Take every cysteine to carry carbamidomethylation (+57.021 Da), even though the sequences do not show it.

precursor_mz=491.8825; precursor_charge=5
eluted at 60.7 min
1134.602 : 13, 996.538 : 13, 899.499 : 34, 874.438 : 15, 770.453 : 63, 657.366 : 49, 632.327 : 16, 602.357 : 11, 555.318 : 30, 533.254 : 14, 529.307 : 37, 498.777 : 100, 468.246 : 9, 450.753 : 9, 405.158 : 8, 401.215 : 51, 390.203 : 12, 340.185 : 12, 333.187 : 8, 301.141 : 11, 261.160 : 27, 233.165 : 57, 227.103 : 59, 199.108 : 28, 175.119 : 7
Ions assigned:
m/z 175.119: y1 +R
m/z 401.215: y3 +PE
m/z 529.307: y4 +K
m/z 657.366: y5 +Q
m/z 770.453: y6 +I
m/z 899.499: y7 +E
m/z 996.538: y8 +P
m/z 498.777: y8^2
m/z 555.318: y9^2 +L
m/z 261.160: b2 +FL
m/z 390.203: b3 +E
m/z 602.357: b5 +VI
m/z 1134.602: b9
m/z 233.165: a2
m/z 199.108: int PE-28
m/z 227.103: int PE
m/z 340.185: int LPE
m/z 405.158: int PFC
m/z 468.246: int PEIQ
m/z 533.254: int KPFC
Call: FLEVIKPFCVILPEIQKPER, 0.99
Modifications: only the fixed ones
Formula: C116H187N27O29S
Monoisotopic mass: 2454.3709 Da
Bond coverage: 12 of 19
Species: Homo sapiens
Observed mass: 2454.376 Da

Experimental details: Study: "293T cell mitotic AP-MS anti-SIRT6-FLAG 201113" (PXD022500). The sample comes from Homo sapiens. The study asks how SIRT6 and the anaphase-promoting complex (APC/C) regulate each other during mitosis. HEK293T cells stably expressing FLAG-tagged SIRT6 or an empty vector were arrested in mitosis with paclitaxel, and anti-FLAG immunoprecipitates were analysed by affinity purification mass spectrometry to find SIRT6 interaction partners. The sample: strain: HEK293T; material: cells; treatment: paclitaxel (mitotic arrest); time: mitosis; medium: DMEM with 10% fetal bovine serum; extract: anti-FLAG immunoprecipitation, in-gel digest. Proteolysis was carried out with trypsin. MS/MS on Q Exactive HF, fragmentation by HCD.